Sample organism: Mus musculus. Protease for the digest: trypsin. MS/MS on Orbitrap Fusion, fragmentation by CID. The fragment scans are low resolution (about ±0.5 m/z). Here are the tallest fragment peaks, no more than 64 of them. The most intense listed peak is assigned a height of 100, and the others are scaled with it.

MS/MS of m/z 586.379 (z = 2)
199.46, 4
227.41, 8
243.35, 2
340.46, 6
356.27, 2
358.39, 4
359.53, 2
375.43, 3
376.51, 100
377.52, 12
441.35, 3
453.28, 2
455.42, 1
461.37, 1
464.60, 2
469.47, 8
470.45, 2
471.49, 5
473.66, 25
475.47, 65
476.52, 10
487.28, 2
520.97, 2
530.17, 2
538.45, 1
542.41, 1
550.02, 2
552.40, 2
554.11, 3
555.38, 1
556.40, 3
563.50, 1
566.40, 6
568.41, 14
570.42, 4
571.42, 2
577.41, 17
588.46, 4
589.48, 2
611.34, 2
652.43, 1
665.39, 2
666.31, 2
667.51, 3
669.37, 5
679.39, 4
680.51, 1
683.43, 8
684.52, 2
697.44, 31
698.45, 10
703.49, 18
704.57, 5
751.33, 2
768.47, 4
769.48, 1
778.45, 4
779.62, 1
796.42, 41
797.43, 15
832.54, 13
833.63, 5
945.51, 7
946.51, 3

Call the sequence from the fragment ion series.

Neutral precursor mass: 1170.743 Da, from m/z 586.379 at charge 2+.

The y ions, taken from the C-terminus, build up from water plus a proton (19.018):
y1 376.51: +357.49 = K(+229.16)
y2 475.47: +98.96 = V
y3 588.46: +112.99 = L/I
y4 703.49: +115.03 = D
y5 832.54: +129.05 = E
y6 945.51: +112.97 = L/I
From the last y ion up to MH+: 226.24 = a gap consistent with E + P, or L/I + L/I

Here is the b series, read from the N-terminus and starting from a proton (1.007):
b2 227.41: +226.40 = a gap consistent with E + P, or L/I + L/I
b3 340.46: +113.05 = L/I
b4 469.47: +129.01 = E
b6 697.44: +227.97 = a gap consistent with D + L/I, or E + V, or M + P, or N + N
b7 796.42: +98.98 = V
Taking water and the last b ion from MH+ leaves 357.32 = K(+229.16)

That gives <226.40>LEDLVK(+229.16); these steps do not settle the rest. Mass does not tell L from I, so L stands for either.

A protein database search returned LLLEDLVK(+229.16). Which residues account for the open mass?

- LL: calculated 226.168, observed 226.40
The peptide's calculated mass is 1170.743 Da.

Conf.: 99%
Peak annotations: [(227.41, "b2"), (340.46, "b3"), (358.39, "y1-18"), (376.51, "y1"), (377.52, "y1 isotope"), (441.35, "a4"), (469.47, "b4"), (470.45, "b4 isotope"), (473.66, "y6^2"), (475.47, "y2"), (476.52, "y2 isotope"), (556.40, "a5"), (566.40, "b5-18"), (570.42, "y3-18"), (577.41, "precursor-18^2"), (588.46, "y3"), (589.48, "y3 isotope"), (679.39, "b6-18"), (680.51, "b6-18 isotope"), (697.44, "b6"), (698.45, "b6 isotope"), (703.49, "y4"), (704.57, "y4 isotope"), (778.45, "b7-18"), (779.62, "b7-18 isotope"), (796.42, "b7"), (797.43, "b7 isotope"), (832.54, "y5"), (833.63, "y5 isotope"), (945.51, "y6"), (946.51, "y6 isotope")]